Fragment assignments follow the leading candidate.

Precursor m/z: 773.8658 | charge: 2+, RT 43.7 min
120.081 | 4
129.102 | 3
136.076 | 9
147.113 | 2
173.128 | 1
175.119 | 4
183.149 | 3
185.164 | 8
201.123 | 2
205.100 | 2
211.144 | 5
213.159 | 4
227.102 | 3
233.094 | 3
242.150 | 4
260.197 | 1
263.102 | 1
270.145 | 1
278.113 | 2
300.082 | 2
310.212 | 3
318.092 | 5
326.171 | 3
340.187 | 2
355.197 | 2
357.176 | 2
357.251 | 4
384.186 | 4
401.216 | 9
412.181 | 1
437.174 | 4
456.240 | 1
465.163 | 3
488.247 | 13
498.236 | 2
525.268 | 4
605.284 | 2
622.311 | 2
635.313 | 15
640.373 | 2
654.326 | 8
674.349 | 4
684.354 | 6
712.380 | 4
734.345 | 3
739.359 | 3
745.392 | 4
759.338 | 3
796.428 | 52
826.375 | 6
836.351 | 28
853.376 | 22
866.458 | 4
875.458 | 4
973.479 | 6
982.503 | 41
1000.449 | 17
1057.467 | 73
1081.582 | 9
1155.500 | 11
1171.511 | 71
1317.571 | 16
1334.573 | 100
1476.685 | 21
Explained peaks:
120.081: immonium F
136.076: immonium Y
175.119: y1
185.164: a2
213.159: b2
227.102: internal PE
278.113: internal YN
384.186: y3-NH3
401.216: y3
488.247: y4
635.313: y5
836.351: y6-NH3
853.376: y6
1000.449: y7
1057.467: y8
1171.511: y9
1334.573: y10
Rank 1: LVYNGFW(+31.99)FSPER, 90%
Formula: C74H99N17O20
Calculated mass: 1545.7252 Da
Error: -5.3 ppm
Intensity explained: 58%
Bond coverage: 9 of 11

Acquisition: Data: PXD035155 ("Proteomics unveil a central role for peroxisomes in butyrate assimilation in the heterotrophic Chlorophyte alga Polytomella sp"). This one is from Polytomella sp. SAG 198.80. Experimental condition: strain: SAG 198.80; material: cells; medium: HBP medium with butyrate (1 gC/L); time: exponential growth phase. Protease for the digest: trypsin. Which instrument? Q Exactive HF.